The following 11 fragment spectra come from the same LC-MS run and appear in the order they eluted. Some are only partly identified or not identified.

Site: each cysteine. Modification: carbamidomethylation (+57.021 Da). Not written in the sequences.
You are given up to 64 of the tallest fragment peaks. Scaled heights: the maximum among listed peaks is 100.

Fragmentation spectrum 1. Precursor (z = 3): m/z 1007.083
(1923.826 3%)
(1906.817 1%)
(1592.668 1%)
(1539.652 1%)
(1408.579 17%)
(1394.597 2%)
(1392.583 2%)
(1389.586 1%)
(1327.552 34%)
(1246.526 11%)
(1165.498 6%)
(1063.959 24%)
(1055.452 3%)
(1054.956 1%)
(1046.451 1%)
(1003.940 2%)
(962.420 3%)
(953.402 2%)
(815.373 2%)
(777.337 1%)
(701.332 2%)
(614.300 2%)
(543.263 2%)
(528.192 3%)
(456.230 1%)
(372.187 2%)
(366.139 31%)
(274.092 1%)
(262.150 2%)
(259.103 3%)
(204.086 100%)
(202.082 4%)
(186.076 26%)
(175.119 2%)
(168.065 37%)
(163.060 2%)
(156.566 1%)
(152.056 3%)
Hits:
#1 NSGLYTCQAN[+1095.3966]NSASGHSR (90%)
Annotation:
168.07 ox HexNAc-2H2O
175.12 y(1)
186.08 ox HexNAc-H2O
202.08 b(2)
204.09 ox HexNAc
259.10 b(3)
262.15 y(2)
366.14 ox HexHexNAc
372.19 b(4)
456.23 y(4)
528.19 ox Hex2HexNAc
543.26 y(5)
614.30 y(6)
701.33 y(7)
777.34 Y2^3+
815.37 y(8)
962.42 Y0^2+
1063.96 Y1^2+
1165.50 Y2^2+
1246.53 Y3^2+
1327.55 Y4^2+
1389.59 y(13)
1408.58 Y5^2+
1923.83 Y0

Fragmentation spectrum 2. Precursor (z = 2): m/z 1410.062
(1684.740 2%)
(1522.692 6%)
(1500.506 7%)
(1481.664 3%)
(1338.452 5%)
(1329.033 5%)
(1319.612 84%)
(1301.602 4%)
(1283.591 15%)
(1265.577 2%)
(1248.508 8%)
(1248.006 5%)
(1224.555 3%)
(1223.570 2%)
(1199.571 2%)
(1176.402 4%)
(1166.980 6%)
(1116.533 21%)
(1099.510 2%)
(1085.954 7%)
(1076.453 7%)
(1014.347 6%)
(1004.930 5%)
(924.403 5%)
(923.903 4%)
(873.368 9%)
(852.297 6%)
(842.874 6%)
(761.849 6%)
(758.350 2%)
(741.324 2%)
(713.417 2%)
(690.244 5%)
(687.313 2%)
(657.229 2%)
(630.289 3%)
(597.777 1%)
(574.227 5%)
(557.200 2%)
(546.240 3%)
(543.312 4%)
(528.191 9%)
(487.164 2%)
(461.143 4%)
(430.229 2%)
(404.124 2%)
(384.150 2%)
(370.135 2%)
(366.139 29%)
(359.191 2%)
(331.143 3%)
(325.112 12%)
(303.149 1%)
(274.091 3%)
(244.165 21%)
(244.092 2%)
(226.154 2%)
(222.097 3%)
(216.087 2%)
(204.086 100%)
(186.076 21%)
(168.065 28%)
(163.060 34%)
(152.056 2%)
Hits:
#1 NECGILADPK with an N-glycan of about 1703 Da, composition not settled (90%)
Annotation:
168.07 ox HexNAc-2H2O
186.08 ox HexNAc-H2O
204.09 ox HexNAc
226.15 y(2)-18
244.09 b(2)
244.17 y(2)
331.14 CGI internal
359.19 y(3)
366.14 ox HexHexNAc
404.12 b(3)
430.23 y(4)
461.14 b(4)
528.19 ox Hex2HexNAc
543.31 y(5)
557.20 b(5)-17
574.23 b(5)
687.31 b(6)
713.42 y(7)
741.32 b(7)-17
758.35 b(7)
761.85 Y2^2+
842.87 Y3^2+
873.37 b(8)
923.90 Y4^2+
924.40 Y4^2+ M+1
1004.93 Y5^2+
1116.53 Y0
1319.61 Y1
1522.69 Y2
1684.74 Y3

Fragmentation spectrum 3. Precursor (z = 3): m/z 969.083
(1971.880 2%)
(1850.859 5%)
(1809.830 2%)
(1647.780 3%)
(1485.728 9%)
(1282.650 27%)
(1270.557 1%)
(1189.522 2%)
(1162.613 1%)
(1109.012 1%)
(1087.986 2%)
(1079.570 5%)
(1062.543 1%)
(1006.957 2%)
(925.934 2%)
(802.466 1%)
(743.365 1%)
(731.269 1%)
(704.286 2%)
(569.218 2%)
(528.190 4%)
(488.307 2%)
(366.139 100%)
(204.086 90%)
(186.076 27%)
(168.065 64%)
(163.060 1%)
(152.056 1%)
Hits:
#1 YN[+1825.6610]NTVEIVK (90%)
Annotation:
168.07 ox HexNAc-2H2O
186.08 ox HexNAc-H2O
204.09 ox HexNAc
366.14 ox HexHexNAc
488.31 y(4)
528.19 ox Hex2HexNAc
704.29 b(6)-17
743.37 Y2^2+
802.47 y(7)
1079.57 Y0
1282.65 Y1
1485.73 Y2
1647.78 Y3
1809.83 Y4
1971.88 Y5

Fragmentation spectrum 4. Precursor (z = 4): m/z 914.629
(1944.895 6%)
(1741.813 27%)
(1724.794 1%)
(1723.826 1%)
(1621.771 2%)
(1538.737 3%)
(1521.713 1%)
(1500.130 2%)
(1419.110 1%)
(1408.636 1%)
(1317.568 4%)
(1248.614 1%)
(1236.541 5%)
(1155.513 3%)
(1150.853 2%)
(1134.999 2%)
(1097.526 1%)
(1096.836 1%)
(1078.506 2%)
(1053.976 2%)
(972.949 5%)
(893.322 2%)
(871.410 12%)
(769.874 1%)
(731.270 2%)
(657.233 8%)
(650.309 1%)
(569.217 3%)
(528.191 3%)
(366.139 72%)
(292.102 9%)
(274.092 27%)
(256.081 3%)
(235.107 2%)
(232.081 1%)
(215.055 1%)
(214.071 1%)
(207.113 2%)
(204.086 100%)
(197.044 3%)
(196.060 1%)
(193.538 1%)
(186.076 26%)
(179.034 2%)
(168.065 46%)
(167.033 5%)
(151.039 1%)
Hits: not identified

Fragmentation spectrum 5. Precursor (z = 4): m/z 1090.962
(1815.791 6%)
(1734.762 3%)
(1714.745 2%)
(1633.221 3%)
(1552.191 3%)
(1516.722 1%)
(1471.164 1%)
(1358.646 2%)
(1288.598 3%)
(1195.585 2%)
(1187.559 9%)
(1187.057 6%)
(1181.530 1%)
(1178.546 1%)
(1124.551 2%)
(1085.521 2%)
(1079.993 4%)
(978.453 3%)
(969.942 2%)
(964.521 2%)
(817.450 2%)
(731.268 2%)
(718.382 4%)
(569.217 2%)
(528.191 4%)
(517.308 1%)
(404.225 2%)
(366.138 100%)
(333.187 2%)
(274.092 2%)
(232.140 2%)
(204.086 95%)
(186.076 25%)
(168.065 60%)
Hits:
#1 ITPNNN[+2190.7932]GTYACFVSNLATGR (90%)
Annotation:
168.07 ox HexNAc-2H2O
186.08 ox HexNAc-H2O
204.09 ox HexNAc
232.14 y(2)
333.19 y(3)
366.14 ox HexHexNAc
404.23 y(4)
517.31 y(5)
528.19 ox Hex2HexNAc
718.38 y(7)
817.45 y(8)
964.52 y(9)
969.94 y(18)-17^2+
978.45 y(18)^2+
1085.52 Y0^2+
1124.55 y(10)
1187.06 Y1^2+
1187.56 Y1^2+ M+1
1195.59 y(11)
1288.60 Y2^2+
1358.65 y(12)
1516.72 y(14)

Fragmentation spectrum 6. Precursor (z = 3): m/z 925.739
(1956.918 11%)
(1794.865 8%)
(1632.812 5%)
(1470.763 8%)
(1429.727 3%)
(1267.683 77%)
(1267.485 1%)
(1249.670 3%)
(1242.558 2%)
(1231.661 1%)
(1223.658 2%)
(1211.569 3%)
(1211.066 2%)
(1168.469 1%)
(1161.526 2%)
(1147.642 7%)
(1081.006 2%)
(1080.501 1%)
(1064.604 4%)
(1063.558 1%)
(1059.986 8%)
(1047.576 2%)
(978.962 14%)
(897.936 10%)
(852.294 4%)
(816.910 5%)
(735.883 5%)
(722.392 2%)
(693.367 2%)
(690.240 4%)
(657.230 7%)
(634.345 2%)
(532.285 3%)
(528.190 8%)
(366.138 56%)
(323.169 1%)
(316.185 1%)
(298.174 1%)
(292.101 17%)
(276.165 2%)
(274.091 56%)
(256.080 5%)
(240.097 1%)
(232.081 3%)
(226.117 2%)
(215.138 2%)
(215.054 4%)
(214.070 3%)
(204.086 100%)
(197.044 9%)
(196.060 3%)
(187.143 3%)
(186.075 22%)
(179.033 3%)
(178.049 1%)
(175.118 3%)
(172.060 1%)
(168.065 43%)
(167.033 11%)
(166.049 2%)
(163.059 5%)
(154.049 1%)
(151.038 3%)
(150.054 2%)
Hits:
#1 TLTLFN[+1710.5977]VTR (90%)
Annotation:
168.07 ox HexNAc-2H2O
175.12 y(1)
186.08 ox HexNAc-H2O
187.14 a(2)
204.09 ox HexNAc
215.14 b(2)
274.09 ox NeuAc-H2O
276.17 y(2)
292.10 ox NeuAc
298.17 b(3)-18
316.19 b(3)
366.14 ox HexHexNAc
528.19 ox Hex2HexNAc
634.35 Y1^2+
657.23 ox HexHexNAcNeuAc
735.88 Y2^2+
816.91 Y3^2+
897.94 Y4^2+
978.96 Y5^2+
1064.60 Y0
1267.68 Y1
1470.76 Y2
1632.81 Y3
1794.87 Y4
1956.92 Y5

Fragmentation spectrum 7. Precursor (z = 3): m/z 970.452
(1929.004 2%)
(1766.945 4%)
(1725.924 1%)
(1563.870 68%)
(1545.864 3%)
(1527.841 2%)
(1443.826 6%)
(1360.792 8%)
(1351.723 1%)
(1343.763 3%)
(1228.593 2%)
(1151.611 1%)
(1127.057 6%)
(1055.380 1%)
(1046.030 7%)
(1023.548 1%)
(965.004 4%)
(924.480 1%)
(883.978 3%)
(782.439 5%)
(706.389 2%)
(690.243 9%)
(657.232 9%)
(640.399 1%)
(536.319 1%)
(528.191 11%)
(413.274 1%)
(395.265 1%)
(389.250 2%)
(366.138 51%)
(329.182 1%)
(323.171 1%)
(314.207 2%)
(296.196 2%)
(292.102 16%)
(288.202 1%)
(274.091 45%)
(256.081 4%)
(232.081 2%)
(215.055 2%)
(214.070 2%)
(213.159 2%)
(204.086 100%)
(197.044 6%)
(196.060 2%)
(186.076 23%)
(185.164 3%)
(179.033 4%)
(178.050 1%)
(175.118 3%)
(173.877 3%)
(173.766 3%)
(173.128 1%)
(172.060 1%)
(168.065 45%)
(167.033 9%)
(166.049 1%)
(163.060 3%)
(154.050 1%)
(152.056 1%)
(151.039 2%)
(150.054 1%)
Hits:
#1 VITVQVAN[+1548.5448]FTLR (90%)
Annotation:
168.07 ox HexNAc-2H2O
175.12 y(1)
185.16 a(2)
186.08 ox HexNAc-H2O
204.09 ox HexNAc
213.16 b(2)
274.09 ox NeuAc-H2O
288.20 y(2)
292.10 ox NeuAc
296.20 b(3)-18
314.21 b(3)
329.18 TVQ internal
366.14 ox HexHexNAc
389.25 y(3)
395.27 b(4)-18
413.27 b(4)
528.19 ox Hex2HexNAc
536.32 y(4)
640.40 b(6)
657.23 ox HexHexNAcNeuAc
782.44 Y1^2+
883.98 Y2^2+
965.00 Y3^2+
1046.03 Y4^2+
1127.06 Y5^2+
1360.79 Y0
1563.87 Y1
1766.95 Y2
1929.00 Y3

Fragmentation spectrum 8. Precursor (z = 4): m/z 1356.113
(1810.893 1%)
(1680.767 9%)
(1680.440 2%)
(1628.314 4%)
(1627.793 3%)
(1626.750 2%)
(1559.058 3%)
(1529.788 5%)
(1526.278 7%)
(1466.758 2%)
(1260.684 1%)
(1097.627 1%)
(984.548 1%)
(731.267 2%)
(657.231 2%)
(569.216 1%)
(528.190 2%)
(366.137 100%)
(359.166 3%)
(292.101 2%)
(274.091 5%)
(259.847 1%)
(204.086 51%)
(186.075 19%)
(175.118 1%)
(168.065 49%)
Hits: none found

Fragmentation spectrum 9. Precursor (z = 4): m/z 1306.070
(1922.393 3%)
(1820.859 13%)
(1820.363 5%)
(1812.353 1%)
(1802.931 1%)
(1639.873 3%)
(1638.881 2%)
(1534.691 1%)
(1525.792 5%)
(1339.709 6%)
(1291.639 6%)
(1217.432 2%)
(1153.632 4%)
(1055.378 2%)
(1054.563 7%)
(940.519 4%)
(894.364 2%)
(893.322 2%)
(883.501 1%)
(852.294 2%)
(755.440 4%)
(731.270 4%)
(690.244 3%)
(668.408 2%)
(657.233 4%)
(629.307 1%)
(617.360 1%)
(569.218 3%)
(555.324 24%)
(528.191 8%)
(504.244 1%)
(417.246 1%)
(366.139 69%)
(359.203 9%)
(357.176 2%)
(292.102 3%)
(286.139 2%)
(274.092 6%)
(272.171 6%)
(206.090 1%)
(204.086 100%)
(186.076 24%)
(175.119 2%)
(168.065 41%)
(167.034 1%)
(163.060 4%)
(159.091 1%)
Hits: unidentified

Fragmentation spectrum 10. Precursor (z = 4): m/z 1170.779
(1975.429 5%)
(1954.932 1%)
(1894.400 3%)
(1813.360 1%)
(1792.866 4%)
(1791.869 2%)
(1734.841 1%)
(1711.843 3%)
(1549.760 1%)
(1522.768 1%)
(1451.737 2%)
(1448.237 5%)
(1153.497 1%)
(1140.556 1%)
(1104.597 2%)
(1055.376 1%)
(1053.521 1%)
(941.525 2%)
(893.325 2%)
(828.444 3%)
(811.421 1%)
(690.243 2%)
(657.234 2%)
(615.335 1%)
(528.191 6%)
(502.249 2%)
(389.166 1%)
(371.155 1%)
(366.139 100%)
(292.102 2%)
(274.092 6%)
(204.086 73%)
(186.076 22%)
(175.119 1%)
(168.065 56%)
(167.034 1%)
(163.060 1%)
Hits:
#1 SDSVILNVLYGPDAPTISPLNTSYR with an N-glycan of about 1988 Da, composition not settled (90%)
Annotation:
168.07 ox HexNAc-2H2O
175.12 y(1)
186.08 ox HexNAc-H2O
204.09 ox HexNAc
366.14 ox HexHexNAc
371.16 b(4)-18
389.17 b(4)
502.25 b(5)
528.19 ox Hex2HexNAc
615.34 b(6)
811.42 b(8)-17
828.44 b(8)
941.53 b(9)
1104.60 b(10)
1448.24 Y1^2+
1549.76 Y2^2+
1734.84 y(16)-17

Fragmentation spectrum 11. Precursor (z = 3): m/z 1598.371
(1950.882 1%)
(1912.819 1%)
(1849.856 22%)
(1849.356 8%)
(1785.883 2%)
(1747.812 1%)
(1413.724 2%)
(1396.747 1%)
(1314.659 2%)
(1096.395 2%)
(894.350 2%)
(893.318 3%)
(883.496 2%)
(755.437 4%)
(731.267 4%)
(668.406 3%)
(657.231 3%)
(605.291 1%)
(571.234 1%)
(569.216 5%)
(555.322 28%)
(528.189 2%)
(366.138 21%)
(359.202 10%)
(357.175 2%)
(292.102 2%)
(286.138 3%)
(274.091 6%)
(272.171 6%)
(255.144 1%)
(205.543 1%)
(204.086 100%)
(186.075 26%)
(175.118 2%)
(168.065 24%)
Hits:
#1 DAVAFTCEPETQDATYLWWVNNQSLPVSPR plus an N-glycan near 1298 Da; its composition is open (90%)
Annotation:
168.07 ox HexNAc-2H2O
175.12 y(1)
186.08 ox HexNAc-H2O
204.09 ox HexNAc
255.14 y(2)-17
272.17 y(2)
286.14 b(3)
357.18 b(4)
359.20 y(3)
366.14 ox HexHexNAc
528.19 ox Hex2HexNAc
555.32 y(5)
571.23 PETQD internal
605.29 b(6)
668.41 y(6)
755.44 y(7)
883.50 y(8)
1747.81 Y0^2+
1849.36 Y1^2+
1849.86 Y1^2+ M+1
1912.82 b(17)
1950.88 Y2^2+

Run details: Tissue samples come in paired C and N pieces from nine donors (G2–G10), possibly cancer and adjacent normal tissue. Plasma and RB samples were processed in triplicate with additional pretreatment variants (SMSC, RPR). Proteins were proteolysed with trypsin. Spectra were acquired by HCD fragmentation.